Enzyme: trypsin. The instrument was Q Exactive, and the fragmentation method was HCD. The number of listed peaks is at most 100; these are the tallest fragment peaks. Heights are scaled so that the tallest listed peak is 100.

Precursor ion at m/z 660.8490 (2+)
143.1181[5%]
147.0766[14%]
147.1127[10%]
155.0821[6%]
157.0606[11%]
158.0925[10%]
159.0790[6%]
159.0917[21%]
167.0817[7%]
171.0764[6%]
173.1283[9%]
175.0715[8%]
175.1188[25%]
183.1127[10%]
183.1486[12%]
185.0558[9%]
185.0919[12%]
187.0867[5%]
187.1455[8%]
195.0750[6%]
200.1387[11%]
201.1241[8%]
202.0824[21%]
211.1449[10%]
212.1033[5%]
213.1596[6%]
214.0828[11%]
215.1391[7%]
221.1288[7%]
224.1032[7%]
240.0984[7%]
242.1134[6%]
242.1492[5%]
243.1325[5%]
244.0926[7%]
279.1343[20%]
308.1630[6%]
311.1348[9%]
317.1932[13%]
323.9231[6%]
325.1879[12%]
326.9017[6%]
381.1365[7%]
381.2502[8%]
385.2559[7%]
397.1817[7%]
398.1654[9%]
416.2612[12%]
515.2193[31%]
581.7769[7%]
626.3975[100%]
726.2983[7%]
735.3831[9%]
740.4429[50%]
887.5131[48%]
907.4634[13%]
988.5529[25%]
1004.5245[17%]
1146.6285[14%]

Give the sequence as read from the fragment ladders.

The precursor is at m/z 660.8490, its charge is 2+, and its neutral mass is 1319.683 Da.

Start at 19.018 (water plus a proton) and follow the y series from the C-terminus:
y1 175.1188: +156.1010 = R
y3 317.1932: +142.0744 = perhaps A + A
y4 416.2612: +99.0680 = V
y6 626.3975: +210.1363 = maybe L/I + P; order not shown
y7 740.4429: +114.0454 = N
y8 887.5131: +147.0702 = F
y9 988.5529: +101.0398 = T
y11 1146.6285: +158.0756 = maybe A + S, or G + T; order not shown
Last y ion to whole peptide (MH+): 174.06 = perhaps S + S

Sequence with mass gaps: <gap 174.06><gap 158.0756>TFN<gap 210.1363>V<gap 142.0744>R.

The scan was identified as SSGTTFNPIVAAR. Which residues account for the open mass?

SS accounts for the 174.06 gap (calc. 174.064).
GT accounts for the 158.0756 gap (calc. 158.069).
PI accounts for the 210.1363 gap (calc. 210.137).
AA accounts for the 142.0744 gap (calc. 142.074).
The peptide's calculated mass is 1319.683 Da.

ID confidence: 0.99
Peaks accounted for:
a(2)+	147.08
b(2)-H2O+	157.06
y(1)-NH3+	158.09
b(2)+	175.07
y(1)+	175.12
internal PI-CO	183.15
internal PI	211.14
internal NP	212.10
internal IV	213.16
b(3)-H2O+	214.08
internal VAA	242.15
y(3)+	317.19
internal NPI	325.19
internal PIVA	381.25
y(4)+	416.26
y(6)+	626.40
y(7)+	740.44
y(8)+	887.51
y(9)+	988.55
y(11)+	1146.63